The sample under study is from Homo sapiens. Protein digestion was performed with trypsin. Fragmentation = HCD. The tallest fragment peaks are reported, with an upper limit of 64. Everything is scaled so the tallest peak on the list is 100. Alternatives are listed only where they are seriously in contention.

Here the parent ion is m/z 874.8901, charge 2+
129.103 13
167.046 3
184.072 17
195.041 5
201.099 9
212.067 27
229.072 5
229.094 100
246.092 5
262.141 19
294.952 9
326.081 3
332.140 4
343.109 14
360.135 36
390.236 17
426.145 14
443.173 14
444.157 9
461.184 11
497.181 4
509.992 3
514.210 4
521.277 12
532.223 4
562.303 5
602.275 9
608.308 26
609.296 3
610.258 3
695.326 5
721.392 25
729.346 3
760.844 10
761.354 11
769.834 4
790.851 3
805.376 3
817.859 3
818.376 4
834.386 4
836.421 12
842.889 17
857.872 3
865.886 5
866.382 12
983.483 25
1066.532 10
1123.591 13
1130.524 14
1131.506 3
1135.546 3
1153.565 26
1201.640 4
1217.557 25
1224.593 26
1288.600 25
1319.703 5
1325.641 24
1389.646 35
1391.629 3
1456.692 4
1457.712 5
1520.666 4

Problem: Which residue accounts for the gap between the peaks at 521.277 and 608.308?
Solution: Subtraction gives 87.031, which matches the residue mass of serine (S) (87.032).

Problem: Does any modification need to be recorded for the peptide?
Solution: Yes - oxidation on M7.

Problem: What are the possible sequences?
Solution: NNMTASM[Oxidation]FDLSMKDK (high, 99%)

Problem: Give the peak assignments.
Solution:
ion	m/z
y1-H2O	129.103
a2	201.099
b2-NH3	212.067
b2	229.094
internal NM	246.092
y2	262.141
a3	332.140
b3-NH3	343.109
b3	360.135
y3	390.236
b4-H2O	443.173
b4-NH3	444.157
b4	461.184
b5-H2O	514.210
y4	521.277
b5	532.223
y5	608.308
y12++	695.326
y6	721.392
y13++	760.844
y14++	817.859
y7	836.421
p-CH4SO++	842.889
p-H2O++	865.886
p-NH3++	866.382
y8	983.483
y9-CH4SO	1066.532
y9	1130.524
y10-CH4SO	1153.565
y10	1217.557
y11-CH4SO	1224.593
y11	1288.600
y12-CH4SO	1325.641
y12	1389.646
y13-CH4SO	1456.692
y13	1520.666